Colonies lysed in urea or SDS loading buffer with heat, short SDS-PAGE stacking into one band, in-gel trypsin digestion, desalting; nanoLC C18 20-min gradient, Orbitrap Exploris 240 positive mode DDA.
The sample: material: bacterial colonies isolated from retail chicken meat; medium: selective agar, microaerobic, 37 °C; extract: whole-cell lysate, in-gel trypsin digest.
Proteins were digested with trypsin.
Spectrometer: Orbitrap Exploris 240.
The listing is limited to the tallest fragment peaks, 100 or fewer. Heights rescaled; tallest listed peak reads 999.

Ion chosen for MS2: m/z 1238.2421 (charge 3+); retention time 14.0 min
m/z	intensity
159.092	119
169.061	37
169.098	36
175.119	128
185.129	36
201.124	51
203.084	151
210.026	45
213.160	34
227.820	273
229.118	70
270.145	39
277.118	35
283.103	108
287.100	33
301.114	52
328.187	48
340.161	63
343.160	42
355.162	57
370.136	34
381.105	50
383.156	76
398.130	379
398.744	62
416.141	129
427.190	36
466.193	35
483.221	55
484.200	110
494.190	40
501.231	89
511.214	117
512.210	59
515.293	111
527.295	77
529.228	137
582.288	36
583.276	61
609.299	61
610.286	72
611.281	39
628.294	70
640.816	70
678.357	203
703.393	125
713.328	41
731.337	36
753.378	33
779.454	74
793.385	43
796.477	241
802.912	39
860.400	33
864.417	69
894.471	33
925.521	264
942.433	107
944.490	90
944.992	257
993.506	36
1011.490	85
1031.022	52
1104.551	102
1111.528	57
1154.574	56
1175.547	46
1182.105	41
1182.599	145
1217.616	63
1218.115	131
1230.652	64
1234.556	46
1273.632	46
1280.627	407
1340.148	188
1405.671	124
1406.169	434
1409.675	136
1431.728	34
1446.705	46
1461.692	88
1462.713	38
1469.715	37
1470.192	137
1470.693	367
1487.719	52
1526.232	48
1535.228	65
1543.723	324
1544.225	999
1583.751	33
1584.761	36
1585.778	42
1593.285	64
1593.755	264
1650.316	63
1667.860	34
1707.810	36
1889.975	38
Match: EGNDLVFEMDEAGVFGDTALVFGQMDEPPGTRLR
Estimated confidence: 90%
Mods: none | Formula: C161H246N42O55S2 | Error: -3.8 ppm | Share of listed intensity explained: 26% | Measured neutral mass: 3711.704 Da | Order taken from the database: E1-N3, F7-E11, G13-D17, T18-D26, P28-L33
Annotated peaks: 175.119 y1, 796.477 y7, 398.744 y7++, 925.521 y8, 944.490 y17++, 1182.105 y22++, 1217.616 y23++, 301.114 b3, 416.141 b4, 529.228 b5, 628.294 b6, 779.454 y7-NH3, 1154.574 y10-NH3, 1585.778 y14-NH3, 793.385 y14-NH3++, 1273.632 y24-NH3++, 1583.751 y29-H2O++, 169.061 b2-H2O, 283.103 b3-H2O, 398.130 b4-H2O, 511.214 b5-H2O, 610.286 b6-H2O, 501.231 a5, 287.100 GND internal, 328.187 DLV internal, 343.160 NDL internal, 1218.115 y23++ 13C